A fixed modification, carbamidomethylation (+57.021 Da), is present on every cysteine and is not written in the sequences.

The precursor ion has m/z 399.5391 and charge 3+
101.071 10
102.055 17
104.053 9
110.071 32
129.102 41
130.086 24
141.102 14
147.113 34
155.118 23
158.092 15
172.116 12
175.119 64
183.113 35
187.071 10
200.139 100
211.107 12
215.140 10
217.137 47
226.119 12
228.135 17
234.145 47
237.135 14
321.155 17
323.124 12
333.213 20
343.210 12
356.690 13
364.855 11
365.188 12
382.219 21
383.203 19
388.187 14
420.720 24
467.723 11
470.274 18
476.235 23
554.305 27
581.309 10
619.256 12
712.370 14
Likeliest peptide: NLEGANQHVSK
Reliability: 99%
Modifications: none | Formula: C49H81N17O18 | Error: +0.8 ppm | Matched intensity: 56% | Bond coverage: 7 of 10 | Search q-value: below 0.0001 | Order taken from the database: N1-L2, G4-A5, N6-Q7
Explained peaks:
y1: 147.113
y2: 234.145
y3: 333.213
y4: 470.274
y6: 712.370
y6^2+: 356.690
y8^2+: 420.720
b2: 228.135
y1-18: 129.102
y1-17: 130.086
y5-17: 581.309
y7-18^2+: 383.203
y9-18^2+: 476.235
b2-17: 211.107
a2: 200.139
internal EG: 187.071
internal HV: 237.135
immonium Q: 101.071
immonium E: 102.055
immonium H: 110.071

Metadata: Organisms in this study: Homo sapiens and Mus musculus. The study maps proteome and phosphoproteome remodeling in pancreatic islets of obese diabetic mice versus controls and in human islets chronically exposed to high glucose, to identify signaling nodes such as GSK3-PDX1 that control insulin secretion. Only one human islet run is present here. Sample conditions: material: pancreatic islets. The peptides result from digestion with trypsin. Instrument: Q Exactive; fragmentation: HCD.